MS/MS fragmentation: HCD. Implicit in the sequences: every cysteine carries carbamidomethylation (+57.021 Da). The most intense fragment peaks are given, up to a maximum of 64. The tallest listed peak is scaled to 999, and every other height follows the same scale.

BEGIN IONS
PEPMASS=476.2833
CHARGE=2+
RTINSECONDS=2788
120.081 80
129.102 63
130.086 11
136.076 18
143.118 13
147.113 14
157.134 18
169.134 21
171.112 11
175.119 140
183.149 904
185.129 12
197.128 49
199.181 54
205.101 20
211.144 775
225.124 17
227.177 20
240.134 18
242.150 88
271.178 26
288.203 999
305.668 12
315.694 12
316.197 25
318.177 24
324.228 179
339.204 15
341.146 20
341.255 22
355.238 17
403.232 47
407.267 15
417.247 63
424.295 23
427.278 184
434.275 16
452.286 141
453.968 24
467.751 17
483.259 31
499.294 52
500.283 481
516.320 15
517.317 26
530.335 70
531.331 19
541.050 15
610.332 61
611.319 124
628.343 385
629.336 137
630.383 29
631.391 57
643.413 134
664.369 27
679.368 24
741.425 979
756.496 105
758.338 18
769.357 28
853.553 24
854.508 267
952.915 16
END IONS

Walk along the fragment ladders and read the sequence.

The precursor is at m/z 476.2833, its charge is 2+, and its neutral mass is 950.552 Da.

Reading the y ions from the C-terminus, with water plus a proton (19.018) as the start:
y1 175.119: +156.101 = R
y2 288.203: +113.084 = L/I
y3 403.232: +115.029 = D
y4 500.283: +97.051 = P
y5 628.343: +128.060 = Q
y6 741.425: +113.082 = L/I
y7 854.508: +113.083 = L/I
From: last y ion; to: whole peptide (MH+); difference: 97.05 = P

The b-ion series, read from the N-terminus, with a start of 1.007 (one proton):
b2 211.144: +210.137 = tentatively L/I + P, order unknown
b3 324.228: +113.084 = L/I
b4 452.286: +128.058 = Q
b6 664.369: +212.083 = tentatively D + P, order unknown
Gap from the last b ion to MH+ - H2O: 269.18 = tentatively L/I + R, order unknown

Sequence matched: PLIQPDLR (theoretical mass 950.555 Da). The mass differences alone cannot distinguish L from I.

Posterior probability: 99%
Ion assignments:
288.203	y2+
741.425	y6+
183.149	a2+
211.144	b2+
500.283	y4+
628.343	y5+
854.508	y7+
324.228	b3+
452.286	b4+
175.119	y1+
611.319	y5-NH3+
242.150	internal IQ
610.332	y5-H2O+
199.181	internal LI-CO
403.232	y3+
483.259	y4-NH3+
664.369	b6+
271.178	y2-NH3+
424.295	a4+
341.146	internal QPD
227.177	internal LI
531.331	b5-H2O+
434.275	b4-H2O+
339.204	internal IQP
305.668	y5-H2O++